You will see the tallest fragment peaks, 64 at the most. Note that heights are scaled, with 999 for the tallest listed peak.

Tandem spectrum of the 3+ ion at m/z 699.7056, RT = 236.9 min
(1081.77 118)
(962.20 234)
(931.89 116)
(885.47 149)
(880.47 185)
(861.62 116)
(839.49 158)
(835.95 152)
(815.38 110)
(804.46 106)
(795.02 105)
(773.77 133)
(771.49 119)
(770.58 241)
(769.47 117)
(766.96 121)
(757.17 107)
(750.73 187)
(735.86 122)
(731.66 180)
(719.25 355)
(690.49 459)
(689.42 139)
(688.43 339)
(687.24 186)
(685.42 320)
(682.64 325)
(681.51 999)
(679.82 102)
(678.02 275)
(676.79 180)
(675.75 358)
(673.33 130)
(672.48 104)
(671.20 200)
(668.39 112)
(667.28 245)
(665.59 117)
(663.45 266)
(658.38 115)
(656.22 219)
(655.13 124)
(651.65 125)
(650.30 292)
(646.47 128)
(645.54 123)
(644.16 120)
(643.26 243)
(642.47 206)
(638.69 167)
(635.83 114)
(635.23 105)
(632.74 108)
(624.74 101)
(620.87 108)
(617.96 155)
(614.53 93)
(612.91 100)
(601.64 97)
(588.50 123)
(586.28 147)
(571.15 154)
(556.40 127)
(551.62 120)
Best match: [+229.1629]-GLAFFVGYGVTLSM[+15.9949]AYR (0.90)
Modifications: a TMT 6/10/11-plex tag on the N-terminus and oxidation on M14
Cleavages seen: 5 of 16
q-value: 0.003
Residues the ladder does not order: G1-V10, T11-L12, M14-A15
Assigned peaks:
556.40,y4
643.26,y5
620.87,b10++
880.47,b15++
962.20,b16++
719.25,b12-H2O++
644.16,y5 iso1

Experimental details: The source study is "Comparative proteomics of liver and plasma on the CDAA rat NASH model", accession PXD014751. Material from Rattus norvegicus was analysed. Proteins were cut into peptides with trypsin. The mass spectrometer used was Orbitrap Fusion Lumos, with CID as the fragmentation method. Fragment m/z values are accurate only to about 0.5.